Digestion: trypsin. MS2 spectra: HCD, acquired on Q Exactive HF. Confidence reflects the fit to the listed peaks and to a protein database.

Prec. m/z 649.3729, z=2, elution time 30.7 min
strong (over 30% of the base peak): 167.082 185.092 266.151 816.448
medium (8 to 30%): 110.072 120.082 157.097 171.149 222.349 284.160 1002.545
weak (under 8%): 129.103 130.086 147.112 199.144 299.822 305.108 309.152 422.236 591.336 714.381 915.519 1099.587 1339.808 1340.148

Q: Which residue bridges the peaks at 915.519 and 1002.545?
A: Gap 87.026: serine (S), residue mass 87.032.

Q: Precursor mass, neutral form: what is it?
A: That works out to 1296.731 Da: (m/z − 1.00728) × 2.

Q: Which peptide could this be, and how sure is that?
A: VVPSVPQTLTEK
Match confidence: 99%

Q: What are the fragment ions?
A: y1 at 147.11, y5 at 591.34, y7 at 816.45, y8 at 915.52, y9 at 1002.55, y10 at 1099.59, b2 at 199.14, y1-H2O at 129.10, y1-NH3 at 130.09, a2 at 171.15, internal PS-CO at 157.10, internal PS-H2O at 167.08, internal PS at 185.09, internal VPS-H2O at 266.15, internal VPS at 284.16

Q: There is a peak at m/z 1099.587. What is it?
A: That peak, m/z 1099.587, is y10: the last 10 residues (PSVPQTLTEK), charge 1+.